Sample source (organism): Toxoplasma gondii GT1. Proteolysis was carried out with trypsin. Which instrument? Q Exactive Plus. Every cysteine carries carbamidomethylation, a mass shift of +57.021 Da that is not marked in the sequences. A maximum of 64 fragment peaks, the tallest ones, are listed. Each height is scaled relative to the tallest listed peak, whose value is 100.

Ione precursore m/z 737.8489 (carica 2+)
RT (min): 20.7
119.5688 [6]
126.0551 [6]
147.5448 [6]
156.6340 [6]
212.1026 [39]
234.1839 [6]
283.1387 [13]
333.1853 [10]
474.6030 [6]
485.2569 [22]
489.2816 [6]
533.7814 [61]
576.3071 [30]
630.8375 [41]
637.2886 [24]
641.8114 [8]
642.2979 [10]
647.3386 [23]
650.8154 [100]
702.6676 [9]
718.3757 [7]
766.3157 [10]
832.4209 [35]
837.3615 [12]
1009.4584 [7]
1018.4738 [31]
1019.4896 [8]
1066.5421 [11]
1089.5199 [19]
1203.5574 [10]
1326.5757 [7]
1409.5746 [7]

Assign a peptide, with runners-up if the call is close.
SSPNAGENAASGVASR (confidence 99%)

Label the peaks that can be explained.
y3 333.1853
y5 489.2816
y6 576.3071
y7 647.3386
y8 718.3757
y9 832.4209
y11 1018.4738
y12 1089.5199
y13 1203.5574
y14^2 650.8154
y14-18^2 641.8114
y14-17^2 642.2979
internal PN 212.1026
internal PNA 283.1387

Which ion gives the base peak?
Identity of m/z 650.8154: y14^2 - the last 14 residues (PNAGENAASGVASR), charge 2+.

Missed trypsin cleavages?
None.

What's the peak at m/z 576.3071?
What appears at m/z 576.3071 is y6, namely the last 6 residues (SGVASR), charge 1+.

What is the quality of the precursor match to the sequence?
Theoretical m/z 737.8477; mass error +1.7 ppm.